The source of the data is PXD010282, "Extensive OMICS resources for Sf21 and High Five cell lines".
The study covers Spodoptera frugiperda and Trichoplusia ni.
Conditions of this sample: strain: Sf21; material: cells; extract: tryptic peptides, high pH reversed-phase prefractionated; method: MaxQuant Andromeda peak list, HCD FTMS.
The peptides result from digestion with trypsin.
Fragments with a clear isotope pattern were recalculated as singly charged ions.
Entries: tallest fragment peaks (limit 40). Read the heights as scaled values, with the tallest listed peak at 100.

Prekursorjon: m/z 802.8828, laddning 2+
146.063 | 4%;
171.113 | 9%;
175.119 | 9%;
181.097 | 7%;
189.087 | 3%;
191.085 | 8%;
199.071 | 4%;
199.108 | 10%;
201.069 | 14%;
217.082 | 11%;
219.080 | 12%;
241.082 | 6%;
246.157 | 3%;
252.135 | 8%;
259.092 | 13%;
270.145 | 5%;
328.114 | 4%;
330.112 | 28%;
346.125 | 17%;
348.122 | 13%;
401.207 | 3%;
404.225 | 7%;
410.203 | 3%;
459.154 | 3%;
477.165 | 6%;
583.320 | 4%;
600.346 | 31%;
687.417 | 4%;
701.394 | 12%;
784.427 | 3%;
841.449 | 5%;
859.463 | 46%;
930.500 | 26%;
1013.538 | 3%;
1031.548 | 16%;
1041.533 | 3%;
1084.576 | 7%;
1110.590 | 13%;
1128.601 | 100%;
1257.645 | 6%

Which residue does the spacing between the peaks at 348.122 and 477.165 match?
The residue mass of glutamate (E) is 129.043, which matches the gap of 129.043.

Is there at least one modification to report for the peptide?
None.

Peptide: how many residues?
Residues: 16.

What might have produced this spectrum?
MSEEPTAGTTPVGTAR
ID confidence: 99%

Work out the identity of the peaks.
175.119 y1; 246.157 y2; 404.225 y4; 600.346 y6; 701.394 y7; 859.463 y9; 930.500 y10; 1031.548 y11; 1128.601 y12; 1257.645 y13; 219.080 b2; 348.122 b3; 477.165 b4; 583.320 y6-17; 784.427 y8-18; 841.449 y9-18; 1013.538 y11-18; 1110.590 y12-18; 201.069 b2-18; 330.112 b3-18; 459.154 b4-18; 191.085 a2; 171.113 internal-PT-28; 181.097 internal-PT-18; 189.087 internal-SE-28; 199.071 internal-SE-18; 199.108 internal-PT; 217.082 internal-SE; 241.082 internal-EE-18; 252.135 internal-PTA-18; 259.092 internal-EE; 270.145 internal-PTA; 328.114 internal-SEE-18; 346.125 internal-SEE

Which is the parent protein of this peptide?
Serine/threonine-protein kinase 10 isoform X1 (LOC118278555, A0A9R0F5H2, Spodoptera frugiperda), residues 354 to 369.

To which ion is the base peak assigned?
The peak at m/z 1128.601 comes from y12, that is, the last 12 residues (PTAGTTPVGTAR), charge 1+.